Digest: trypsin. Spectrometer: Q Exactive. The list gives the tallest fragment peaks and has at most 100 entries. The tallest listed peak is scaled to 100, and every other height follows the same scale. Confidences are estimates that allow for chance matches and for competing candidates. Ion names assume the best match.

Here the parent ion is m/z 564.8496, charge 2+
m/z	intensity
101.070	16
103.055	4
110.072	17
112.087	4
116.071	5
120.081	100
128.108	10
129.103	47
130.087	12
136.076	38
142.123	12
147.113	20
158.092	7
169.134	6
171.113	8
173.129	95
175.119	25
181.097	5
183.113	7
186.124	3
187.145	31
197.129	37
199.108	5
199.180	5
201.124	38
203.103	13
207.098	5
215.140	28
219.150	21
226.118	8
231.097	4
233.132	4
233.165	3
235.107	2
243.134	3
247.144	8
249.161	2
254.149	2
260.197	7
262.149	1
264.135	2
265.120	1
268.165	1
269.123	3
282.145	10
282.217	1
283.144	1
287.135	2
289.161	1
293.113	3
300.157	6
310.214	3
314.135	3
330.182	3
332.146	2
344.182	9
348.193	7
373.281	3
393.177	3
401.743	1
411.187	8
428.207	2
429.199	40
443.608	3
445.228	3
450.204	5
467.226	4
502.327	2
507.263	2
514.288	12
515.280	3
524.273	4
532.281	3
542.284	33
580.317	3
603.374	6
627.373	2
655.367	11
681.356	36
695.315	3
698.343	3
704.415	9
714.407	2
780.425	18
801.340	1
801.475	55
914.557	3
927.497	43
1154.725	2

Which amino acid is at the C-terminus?
Lysine, written K.

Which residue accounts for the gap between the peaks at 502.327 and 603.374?
The residue mass of threonine (T) is 101.048, which matches the gap of 101.047.

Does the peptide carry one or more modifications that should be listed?
None to report.

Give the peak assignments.
y1 = 147.11 | y2 = 260.20 | y3 = 373.28 | y4 = 502.33 | y5 = 603.37 | y6 = 704.42 | y7 = 801.48 | y8 = 914.56 | b2 = 215.14 | b6 = 627.37 | y1-H2O = 129.10 | y1-NH3 = 130.09 | b2-H2O = 197.13 | b3-H2O = 310.21 | a2 = 187.15 | internal PTT-H2O = 282.15 | internal PTT = 300.16 | internal TTE-H2O = 314.14 | internal TTE = 332.15 | internal TEI = 344.18 | internal PTTE = 429.20 | internal TTEI = 445.23 | internal PTTEI = 542.28 | internal PTTEII = 655.37

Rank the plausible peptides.
* ITIPTTEIIK (confidence 99%)
Probable co-eluting peptide: TVFVTLYER, charge 2, m/z 564.31; its peaks: y1 = 175.12 | b2 = 201.12 | b3 = 348.19 | y3 = 467.23 | y5 = 681.36 | y6 = 780.43 | y7 = 927.50